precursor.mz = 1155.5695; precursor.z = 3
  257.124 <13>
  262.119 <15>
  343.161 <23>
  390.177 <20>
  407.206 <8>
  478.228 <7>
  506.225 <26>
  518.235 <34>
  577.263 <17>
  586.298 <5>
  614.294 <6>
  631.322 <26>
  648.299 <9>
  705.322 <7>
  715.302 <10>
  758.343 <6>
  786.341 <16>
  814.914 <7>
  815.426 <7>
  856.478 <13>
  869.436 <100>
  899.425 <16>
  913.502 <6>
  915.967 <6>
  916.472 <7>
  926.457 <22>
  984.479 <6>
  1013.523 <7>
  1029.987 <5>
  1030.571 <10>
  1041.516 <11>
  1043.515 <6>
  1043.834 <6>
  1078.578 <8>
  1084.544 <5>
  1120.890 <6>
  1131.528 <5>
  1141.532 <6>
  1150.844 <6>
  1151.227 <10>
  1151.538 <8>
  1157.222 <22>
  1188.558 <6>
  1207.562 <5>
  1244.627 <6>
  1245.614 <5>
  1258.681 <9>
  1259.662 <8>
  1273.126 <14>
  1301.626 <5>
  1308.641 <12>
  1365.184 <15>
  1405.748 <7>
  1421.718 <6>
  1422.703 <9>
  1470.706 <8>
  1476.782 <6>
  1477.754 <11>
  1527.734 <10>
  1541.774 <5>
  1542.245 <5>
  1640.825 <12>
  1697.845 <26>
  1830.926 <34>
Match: [+42.0106]-SVNYAAGLSPYADKGKC[+57.0215]GLPEIFDPPEELER
Assignment confidence: 90%
Mods: acetylation on the N-terminus and carbamidomethylation on C17 | Molecular formula: C154H234N38O51S | Share of listed intensity explained: 30% | Bond coverage: 10 of 30 | Source protein: NAD-dependent protein deacylase sirtuin-6 (SIRT6, Q8N6T7) | Precursor neutral mass: 3463.687 Da | Residues whose order the peaks leave open: S1-N3, L8-C17, G18-L19, P20-E21, F23-D24, P25-R31
Fragment ions: 343.16 -> b3, 478.23 -> a4, 506.23 -> b4, 577.26 -> b5, 614.29 -> y10-NH3++, 648.30 -> b6, 705.32 -> b7, 869.44 -> y7, 1041.52 -> y28+++, 1131.53 -> y9, 1244.63 -> y10, 1470.71 -> y12, 1640.83 -> y14

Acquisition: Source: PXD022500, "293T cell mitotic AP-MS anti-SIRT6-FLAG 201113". The biological source of the sample is Homo sapiens. The enzyme used for digestion was trypsin. MS/MS on Q Exactive HF, fragmentation by HCD.